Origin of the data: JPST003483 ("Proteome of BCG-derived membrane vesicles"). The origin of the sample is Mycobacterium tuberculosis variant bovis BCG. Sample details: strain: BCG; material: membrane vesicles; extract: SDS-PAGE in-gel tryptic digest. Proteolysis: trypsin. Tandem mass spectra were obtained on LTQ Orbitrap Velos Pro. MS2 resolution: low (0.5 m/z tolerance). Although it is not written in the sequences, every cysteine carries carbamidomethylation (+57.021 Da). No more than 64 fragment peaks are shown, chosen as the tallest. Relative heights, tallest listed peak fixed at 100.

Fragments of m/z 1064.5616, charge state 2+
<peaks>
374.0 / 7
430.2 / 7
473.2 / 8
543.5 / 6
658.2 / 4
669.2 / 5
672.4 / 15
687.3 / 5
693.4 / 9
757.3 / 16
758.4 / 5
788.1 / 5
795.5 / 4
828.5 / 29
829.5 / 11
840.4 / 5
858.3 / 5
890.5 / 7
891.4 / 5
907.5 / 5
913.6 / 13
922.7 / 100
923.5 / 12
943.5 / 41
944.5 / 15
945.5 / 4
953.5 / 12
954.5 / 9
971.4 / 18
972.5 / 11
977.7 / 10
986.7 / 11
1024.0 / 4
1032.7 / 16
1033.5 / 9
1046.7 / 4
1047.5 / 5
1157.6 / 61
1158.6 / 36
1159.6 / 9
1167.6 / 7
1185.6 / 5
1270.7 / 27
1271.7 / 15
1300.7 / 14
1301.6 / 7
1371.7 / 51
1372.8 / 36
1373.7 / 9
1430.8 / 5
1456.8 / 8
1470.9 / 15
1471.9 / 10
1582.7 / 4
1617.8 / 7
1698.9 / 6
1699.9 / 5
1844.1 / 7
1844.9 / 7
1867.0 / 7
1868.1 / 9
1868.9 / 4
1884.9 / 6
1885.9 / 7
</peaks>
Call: VGQPEM(ox)VTLTIDGVEISVPK
Posterior probability: 99%
Runners-up: none
Calculated monoisotopic mass: 2127.1133 Da; Precursor mass error: -2.2 ppm; Bond coverage: 13 of 19; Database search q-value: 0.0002; Protein: NADH-quinone oxidoreductase subunit G (nuoG, P9WIV9); Protein positions: 11-30; Protein's organism: Mycobacterium tuberculosis; Neutral mass: 2127.109 Da
Fragment annotation:
m/z 430.2: y4+
m/z 543.5: y5+
m/z 658.2: b6+
m/z 672.4: y6+
m/z 757.3: b7+
m/z 758.4: b7+ M+1
m/z 828.5: y8+
m/z 829.5: y8+ M+1
m/z 840.4: b8-H2O+
m/z 858.3: b8+
m/z 913.6: y17-H2O++
m/z 922.7: y17++
m/z 943.5: y9+
m/z 944.5: y9+ M+1
m/z 953.5: b9-H2O+
m/z 954.5: b9-H2O+ M+1
m/z 971.4: b9+
m/z 972.5: b9+ M+1
m/z 977.7: y18-H2O++
m/z 986.7: y18++
m/z 1157.6: y11+
m/z 1158.6: y11+ M+1
m/z 1167.6: b11-H2O+
m/z 1185.6: b11+
m/z 1270.7: y12+
m/z 1271.7: y12+ M+1
m/z 1300.7: b12+
m/z 1301.6: b12+ M+1
m/z 1371.7: y13+
m/z 1372.8: y13+ M+1
m/z 1456.8: b14+
m/z 1470.9: y14+
m/z 1471.9: y14+ M+1
m/z 1617.8: y15+
m/z 1698.9: b16+
m/z 1699.9: b16+ M+1
m/z 1844.1: y17+
m/z 1844.9: y17+ M+1
m/z 1867.0: b18-H2O+
m/z 1868.1: b18-H2O+ M+1
m/z 1884.9: b18+
m/z 1885.9: b18+ M+1